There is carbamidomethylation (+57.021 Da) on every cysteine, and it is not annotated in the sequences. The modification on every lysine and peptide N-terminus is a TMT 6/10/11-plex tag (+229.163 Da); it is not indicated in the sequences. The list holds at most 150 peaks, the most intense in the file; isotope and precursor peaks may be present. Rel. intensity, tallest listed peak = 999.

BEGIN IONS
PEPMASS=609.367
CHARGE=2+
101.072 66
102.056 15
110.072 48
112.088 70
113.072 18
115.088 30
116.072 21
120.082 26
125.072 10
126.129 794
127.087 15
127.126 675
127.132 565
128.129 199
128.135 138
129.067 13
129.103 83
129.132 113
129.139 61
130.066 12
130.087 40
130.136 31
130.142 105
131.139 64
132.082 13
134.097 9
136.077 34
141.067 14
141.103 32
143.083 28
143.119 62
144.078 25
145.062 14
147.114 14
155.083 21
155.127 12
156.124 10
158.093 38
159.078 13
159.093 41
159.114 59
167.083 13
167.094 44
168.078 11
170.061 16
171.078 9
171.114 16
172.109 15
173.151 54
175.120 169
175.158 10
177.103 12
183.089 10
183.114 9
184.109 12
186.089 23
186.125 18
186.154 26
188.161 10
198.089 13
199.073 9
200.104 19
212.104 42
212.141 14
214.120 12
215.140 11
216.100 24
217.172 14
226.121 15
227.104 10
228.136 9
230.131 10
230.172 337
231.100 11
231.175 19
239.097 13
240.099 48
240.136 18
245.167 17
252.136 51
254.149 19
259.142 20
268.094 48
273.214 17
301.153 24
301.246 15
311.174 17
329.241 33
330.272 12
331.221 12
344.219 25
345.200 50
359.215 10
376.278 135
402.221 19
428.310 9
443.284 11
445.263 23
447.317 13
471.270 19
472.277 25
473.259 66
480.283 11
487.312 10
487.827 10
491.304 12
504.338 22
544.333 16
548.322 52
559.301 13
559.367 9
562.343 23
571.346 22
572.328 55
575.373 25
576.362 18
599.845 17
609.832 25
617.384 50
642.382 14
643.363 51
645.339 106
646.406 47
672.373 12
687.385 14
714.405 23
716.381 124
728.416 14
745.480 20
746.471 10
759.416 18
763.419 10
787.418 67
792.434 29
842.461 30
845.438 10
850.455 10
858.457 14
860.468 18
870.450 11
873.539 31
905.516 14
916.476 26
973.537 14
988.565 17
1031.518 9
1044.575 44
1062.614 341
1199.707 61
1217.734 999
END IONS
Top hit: N[Deamidated]GAVAAQK
How sure: 0.90
Matched intensity: 59%; Bonds covered: 7 of 7; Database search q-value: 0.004; Order not shown by the fragments: none
Identified fragments: 101.072 imm Q, 126.129 reporter, 127.126 reporter, 127.132 reporter, 128.129 reporter, 128.135 reporter, 129.132 reporter, 129.139 reporter, 130.136 reporter, 130.142 reporter, 131.139 reporter, 230.172 intact tag, 231.175 intact tag iso1, 345.200 b1, 376.278 y1, 402.221 b2, 445.263 a3, 473.259 b3, 487.312 y2-NH3, 504.338 y2, 544.333 a4, 572.328 b4, 575.373 y3, 643.363 b5, 646.406 y4, 714.405 b6, 745.480 y5, 842.461 b7, 873.539 y7, 1217.734 prec

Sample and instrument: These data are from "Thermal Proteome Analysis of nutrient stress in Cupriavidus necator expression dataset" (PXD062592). Species: Cupriavidus necator H16. Recorded for this sample: strain: H16; material: cells. Enzymatic digestion was performed using trypsin. Tandem mass spectra were obtained on Q Exactive. Fragment m/z values are singly charged equivalents where a charge could be assigned, and as recorded otherwise.